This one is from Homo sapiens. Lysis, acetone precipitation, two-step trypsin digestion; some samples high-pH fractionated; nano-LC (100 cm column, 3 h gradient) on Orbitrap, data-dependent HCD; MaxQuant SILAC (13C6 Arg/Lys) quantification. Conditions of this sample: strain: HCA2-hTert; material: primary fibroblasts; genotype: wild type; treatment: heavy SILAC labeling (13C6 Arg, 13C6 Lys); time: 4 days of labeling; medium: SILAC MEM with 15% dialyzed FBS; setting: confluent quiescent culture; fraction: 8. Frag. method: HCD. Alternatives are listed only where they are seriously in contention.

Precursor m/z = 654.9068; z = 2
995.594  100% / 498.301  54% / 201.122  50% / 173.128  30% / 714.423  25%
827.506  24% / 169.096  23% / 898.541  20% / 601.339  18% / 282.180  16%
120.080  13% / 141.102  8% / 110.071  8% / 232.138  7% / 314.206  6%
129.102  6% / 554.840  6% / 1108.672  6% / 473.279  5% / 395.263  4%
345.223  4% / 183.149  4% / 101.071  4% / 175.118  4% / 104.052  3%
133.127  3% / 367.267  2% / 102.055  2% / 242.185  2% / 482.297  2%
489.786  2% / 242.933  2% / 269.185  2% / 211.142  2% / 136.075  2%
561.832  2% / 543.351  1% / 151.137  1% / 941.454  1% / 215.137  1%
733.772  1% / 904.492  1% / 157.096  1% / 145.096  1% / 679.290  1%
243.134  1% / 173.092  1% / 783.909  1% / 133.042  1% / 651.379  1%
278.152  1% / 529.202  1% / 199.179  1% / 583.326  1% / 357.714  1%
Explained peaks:
y1+ +R 175.12
y2+ +G 232.14
y3+ +I 345.22
y4+ +Q 473.28
y5+ +Q 601.34
y6+ +L 714.42
y6++ 357.71
y7+ +L 827.51
y8+ +A 898.54
y9+ +P 995.59
y9++ 498.30
y10+ +L 1108.67
y10++ 554.84
b2+ +SL 201.12
b3+ +L 314.21
b5+ +PA 482.30
y9-NH3++ 489.79
a2+ 173.13
internal PA-CO 141.10
internal PA 169.10
internal LP-CO 183.15
internal LP 211.14
internal LPA 282.18
internal LLPA 395.26
internal PALLQQ 651.38
Imm-Q 101.07
ID: SLLPALLQQIGR, 99%
Modifications: none | Elemental formula: C59H105N17O16 | Calculated mass: 1307.7925 Da | Mass error: +5.0 ppm | Share of listed intensity explained: 86% | Cleavages seen: 10 of 11 | Protein: UV excision repair protein RAD23 homolog B (RAD23B, P54727) | Position in protein: 297-308 | Taxon: Homo sapiens